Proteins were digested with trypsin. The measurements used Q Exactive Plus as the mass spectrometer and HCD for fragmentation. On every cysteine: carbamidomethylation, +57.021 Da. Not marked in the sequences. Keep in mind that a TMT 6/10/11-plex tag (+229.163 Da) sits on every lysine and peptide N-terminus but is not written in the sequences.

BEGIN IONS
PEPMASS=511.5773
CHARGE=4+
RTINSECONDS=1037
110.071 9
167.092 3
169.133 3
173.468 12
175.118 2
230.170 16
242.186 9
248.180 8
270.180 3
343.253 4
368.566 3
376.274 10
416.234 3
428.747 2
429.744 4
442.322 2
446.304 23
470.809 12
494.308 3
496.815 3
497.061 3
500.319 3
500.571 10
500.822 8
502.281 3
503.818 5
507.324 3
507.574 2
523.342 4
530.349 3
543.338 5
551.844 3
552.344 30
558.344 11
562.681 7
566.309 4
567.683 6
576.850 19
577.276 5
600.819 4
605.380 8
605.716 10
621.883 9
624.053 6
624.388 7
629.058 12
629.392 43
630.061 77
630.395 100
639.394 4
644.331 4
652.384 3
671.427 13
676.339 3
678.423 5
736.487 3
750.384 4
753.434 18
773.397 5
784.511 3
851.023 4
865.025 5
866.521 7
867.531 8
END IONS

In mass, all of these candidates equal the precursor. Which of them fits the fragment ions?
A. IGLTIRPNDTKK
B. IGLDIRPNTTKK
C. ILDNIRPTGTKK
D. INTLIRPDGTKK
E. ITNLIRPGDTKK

D, that is, INTLIRPDGTKK. The b and y ions that match come to 4 for A, 4 for B, 6 for C, 14 for D and 12 for E.

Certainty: high
Labelled peaks: 230.170 = cleaved tag; 343.253 = b1; 368.566 = y6+++; 376.274 = y1; 446.304 = y4++; 470.809 = b6++; 503.818 = y5++; 507.324 = p-NH3++++; 507.574 = p-NH3++++ M+1; 530.349 = a3; 543.338 = y6-H2O++; 552.344 = y6++; 558.344 = b3; 567.683 = y11+++; 576.850 = b8++; 621.883 = y7-NH3++; 630.395 = y7++; 671.427 = b4; 678.423 = y8-NH3++; 784.511 = b5; 851.023 = y11++